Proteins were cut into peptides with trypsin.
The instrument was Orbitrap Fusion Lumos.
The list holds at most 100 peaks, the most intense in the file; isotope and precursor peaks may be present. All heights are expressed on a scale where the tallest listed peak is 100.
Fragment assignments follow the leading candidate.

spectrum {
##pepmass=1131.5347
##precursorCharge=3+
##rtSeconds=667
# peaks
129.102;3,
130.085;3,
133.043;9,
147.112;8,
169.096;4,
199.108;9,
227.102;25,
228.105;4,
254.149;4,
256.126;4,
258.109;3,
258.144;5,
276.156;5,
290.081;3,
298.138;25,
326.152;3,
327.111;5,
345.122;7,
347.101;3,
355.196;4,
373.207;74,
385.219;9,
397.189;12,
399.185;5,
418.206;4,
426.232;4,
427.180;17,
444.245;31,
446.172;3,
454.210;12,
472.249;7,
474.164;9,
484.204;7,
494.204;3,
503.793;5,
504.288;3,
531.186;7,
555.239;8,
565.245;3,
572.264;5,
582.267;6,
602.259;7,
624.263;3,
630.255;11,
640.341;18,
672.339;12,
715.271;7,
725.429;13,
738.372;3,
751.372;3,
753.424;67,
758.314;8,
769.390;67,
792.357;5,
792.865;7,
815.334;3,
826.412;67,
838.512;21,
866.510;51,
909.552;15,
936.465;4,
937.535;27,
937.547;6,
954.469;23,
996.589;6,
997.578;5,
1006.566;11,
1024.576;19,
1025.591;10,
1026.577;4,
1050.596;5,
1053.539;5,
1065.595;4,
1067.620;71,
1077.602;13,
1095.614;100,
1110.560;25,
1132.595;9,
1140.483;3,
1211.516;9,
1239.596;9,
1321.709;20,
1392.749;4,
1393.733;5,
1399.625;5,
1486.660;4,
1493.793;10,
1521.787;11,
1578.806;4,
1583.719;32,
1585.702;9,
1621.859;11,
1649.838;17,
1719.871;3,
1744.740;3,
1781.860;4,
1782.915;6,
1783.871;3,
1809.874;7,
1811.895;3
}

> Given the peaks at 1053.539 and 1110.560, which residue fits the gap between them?
Measured gap 57.021 versus residue mass 57.021: a match to glycine (G).

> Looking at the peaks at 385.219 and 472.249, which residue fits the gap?
The residue mass of serine (S) is 87.032, which matches the gap of 87.030.

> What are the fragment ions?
{"147.112": "y1 +K", "276.156": "y2 +E", "373.207": "y3 +P", "444.245": "y4 +A", "672.339": "y6 +PM", "769.390": "y7 +P", "826.412": "y8 +G", "954.469": "y9 +Q", "1053.539": "y10 +V", "1110.560": "y11 +G", "1239.596": "y12 +E", "1399.625": "y13 +C(cam)", "1486.660": "y14 +S", "1583.719": "y15 +P", "792.357": "y15^2", "385.219": "b3 +RVE", "472.249": "b4 +S", "640.341": "b6 +PA", "753.424": "b7 +L", "866.510": "b8 +L", "937.547": "b9 +A", "1024.576": "b10 +S", "1095.614": "b11 +A", "1321.709": "b13 +PE", "1392.749": "b14 +A", "1521.787": "b15 +E", "1578.806": "b16 +G", "1649.838": "b17 +A", "1809.874": "b18 +C(cam)", "129.102": "y1-H2O", "130.085": "y1-NH3", "258.144": "y2-H2O", "355.196": "y3-H2O", "426.232": "y4-H2O", "751.372": "y7-H2O", "936.465": "y9-H2O", "1140.483": "y22-H2O^2", "1006.566": "b10-H2O", "1077.602": "b11-H2O", "725.429": "a7", "838.512": "a8", "909.552": "a9", "996.589": "a10", "1067.620": "a11", "1493.793": "a15", "1621.859": "a17", "169.096": "internal PA", "199.108": "internal PE-CO", "227.102": "internal PE", "258.109": "internal AEG", "290.081": "internal C(cam)E", "298.138": "internal APE", "326.152": "internal PPM", "327.111": "internal C(cam)PS-H2O", "345.122": "internal C(cam)PS", "347.101": "internal C(cam)EG", "397.189": "internal PPMA", "427.180": "internal PEAE", "446.172": "internal C(cam)EGV", "474.164": "internal PSC(cam)E", "484.204": "internal PEAEG", "531.186": "internal PSC(cam)EG", "555.239": "internal PEAEGA", "630.255": "internal PSC(cam)EGV", "133.043": "imm C(cam)", "228.105": "internal PE M+1", "792.865": "y15^2 M+1"}

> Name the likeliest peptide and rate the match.
RVESPALLASAPEAEGAC(cam)PSC(cam)EGVQGPPMAPEK
Probability: 99%

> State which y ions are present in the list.
y1, y2, y3, y4, y6, y7, y8, y9, y10, y11, y12, y13, y14 and y15.

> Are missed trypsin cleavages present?
Yes: after R1 (1 in all).